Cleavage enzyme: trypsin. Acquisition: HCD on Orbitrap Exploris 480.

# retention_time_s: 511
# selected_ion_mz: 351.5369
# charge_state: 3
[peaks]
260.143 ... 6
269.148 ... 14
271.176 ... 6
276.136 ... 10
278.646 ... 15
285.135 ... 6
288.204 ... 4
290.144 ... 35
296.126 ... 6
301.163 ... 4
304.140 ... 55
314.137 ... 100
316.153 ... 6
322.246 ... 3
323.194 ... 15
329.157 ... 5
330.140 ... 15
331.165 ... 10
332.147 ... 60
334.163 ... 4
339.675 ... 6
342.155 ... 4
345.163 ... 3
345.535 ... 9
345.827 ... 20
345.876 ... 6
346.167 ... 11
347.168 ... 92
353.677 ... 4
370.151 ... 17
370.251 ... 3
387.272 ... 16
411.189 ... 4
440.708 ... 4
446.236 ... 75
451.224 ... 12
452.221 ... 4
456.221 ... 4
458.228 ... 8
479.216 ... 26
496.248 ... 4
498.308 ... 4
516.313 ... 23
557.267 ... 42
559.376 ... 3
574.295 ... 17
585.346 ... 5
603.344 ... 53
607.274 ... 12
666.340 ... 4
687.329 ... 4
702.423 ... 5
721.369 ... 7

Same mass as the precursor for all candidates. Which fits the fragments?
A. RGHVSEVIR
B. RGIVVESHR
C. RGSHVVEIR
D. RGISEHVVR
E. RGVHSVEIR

A.

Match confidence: 0.99
Identified fragments: 603.34 y5; 516.31 y4; 387.27 y3; 323.19 a3; 269.15 b5^2; 345.54 parent-H2O^3; 260.14 b5-H2O^2; 271.18 y2-NH3; 585.35 y5-H2O; 702.42 y6; 666.34 b6; 334.16 b3-NH3; 498.31 y4-H2O; 288.20 y2; 370.25 y3-NH3